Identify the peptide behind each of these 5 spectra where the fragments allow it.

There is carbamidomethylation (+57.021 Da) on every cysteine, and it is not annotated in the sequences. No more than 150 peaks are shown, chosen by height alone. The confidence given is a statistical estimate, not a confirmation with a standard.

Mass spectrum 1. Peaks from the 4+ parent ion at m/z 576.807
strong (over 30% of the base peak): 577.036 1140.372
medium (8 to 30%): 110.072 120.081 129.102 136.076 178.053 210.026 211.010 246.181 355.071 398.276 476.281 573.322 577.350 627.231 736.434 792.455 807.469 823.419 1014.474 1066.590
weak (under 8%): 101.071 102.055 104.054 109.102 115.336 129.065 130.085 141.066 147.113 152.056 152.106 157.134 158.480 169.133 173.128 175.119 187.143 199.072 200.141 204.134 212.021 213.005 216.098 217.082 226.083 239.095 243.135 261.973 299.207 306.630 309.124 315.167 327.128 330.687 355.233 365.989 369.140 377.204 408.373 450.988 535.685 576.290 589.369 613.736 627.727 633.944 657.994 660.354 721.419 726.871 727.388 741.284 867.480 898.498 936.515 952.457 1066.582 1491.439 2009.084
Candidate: AKVVPPEAMENAPASLHSLDVK via the M+1 peak
P(correct): 0.90
Annotation: y1-H2O at 129.102, y10 at 1066.590, Imm-H at 110.072, y2 at 246.181, b4 at 398.276, b8 at 792.455, y1 at 147.113, Imm-E at 102.055, y1-NH3 at 130.085, y8 at 898.498, b7 at 721.419, b3 at 299.207, Imm-M at 104.054, b2 at 200.141

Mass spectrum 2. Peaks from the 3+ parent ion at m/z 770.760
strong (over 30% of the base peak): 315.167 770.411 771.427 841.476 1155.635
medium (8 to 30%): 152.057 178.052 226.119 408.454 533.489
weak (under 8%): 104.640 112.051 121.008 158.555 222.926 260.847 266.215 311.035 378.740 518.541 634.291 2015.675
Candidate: no peptide assigned

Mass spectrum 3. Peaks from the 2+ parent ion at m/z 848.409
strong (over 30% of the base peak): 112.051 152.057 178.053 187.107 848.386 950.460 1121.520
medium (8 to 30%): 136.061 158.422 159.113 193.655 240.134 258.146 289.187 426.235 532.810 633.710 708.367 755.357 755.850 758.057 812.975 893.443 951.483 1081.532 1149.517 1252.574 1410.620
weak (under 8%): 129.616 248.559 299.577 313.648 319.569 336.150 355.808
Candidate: SVVGTMGNGGQANYAAAK
P(correct): 0.90
Annotation: y12 at 1121.520, b2 at 187.107, y10 at 950.460, y15 at 1410.620, y9 at 893.443, y13 at 1252.574, y7 at 708.367, b5-H2O at 426.235, int. VGT at 258.146, y16++ at 755.357, a2 at 159.113, y3 at 289.187, int. VGT-H2O at 240.134

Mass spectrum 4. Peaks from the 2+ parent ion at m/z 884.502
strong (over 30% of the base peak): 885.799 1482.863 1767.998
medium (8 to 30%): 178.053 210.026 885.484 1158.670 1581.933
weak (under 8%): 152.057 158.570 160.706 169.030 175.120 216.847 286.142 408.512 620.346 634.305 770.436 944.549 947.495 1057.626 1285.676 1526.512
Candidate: ADVPAGVTLAEKQTLVR
P(correct): 0.90
Annotation: y14 at 1482.863, precursor at 1767.998, y10 at 1158.670, y15 at 1581.933, y8 at 944.549, y1 at 175.120, y9 at 1057.626, b3 at 286.142

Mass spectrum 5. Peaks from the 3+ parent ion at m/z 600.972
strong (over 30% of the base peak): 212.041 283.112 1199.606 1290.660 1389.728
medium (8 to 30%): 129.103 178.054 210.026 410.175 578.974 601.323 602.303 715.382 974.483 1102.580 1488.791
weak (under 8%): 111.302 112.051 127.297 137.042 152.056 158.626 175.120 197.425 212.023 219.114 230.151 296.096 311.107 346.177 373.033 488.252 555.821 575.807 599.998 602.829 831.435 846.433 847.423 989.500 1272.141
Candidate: M[Oxidation]YVVSTKQMLNNAQR via the M+2 peak
P(correct): 0.99
Annotation: y12 at 1389.728, a2 at 283.112, y11 at 1290.660, y13 at 1488.791, precursor-CH4SO+++ at 578.974, b3 at 410.175, y8 at 974.483, y6 at 715.382, y9 at 1102.580, b2 at 311.107, y1 at 175.120, y4 at 488.252, b3-CH4SO at 346.177, int. TK at 230.151, y7 at 846.433

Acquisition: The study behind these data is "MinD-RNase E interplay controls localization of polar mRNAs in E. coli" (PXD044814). Organism(s): Escherichia coli. The study asks which proteins localize E. coli mRNAs to the cell poles. Polar transcripts tagged with MS2 binding sites, or an untagged binding-site control, were expressed in a minicell-producing strain. Proteins bound to MS2-GFP were pulled down from purified minicells with anti-GFP and identified by LC-MS/MS. Protease used: trypsin. The data come from Q Exactive Plus. Charge deconvolution was applied to those fragments whose charge was readable.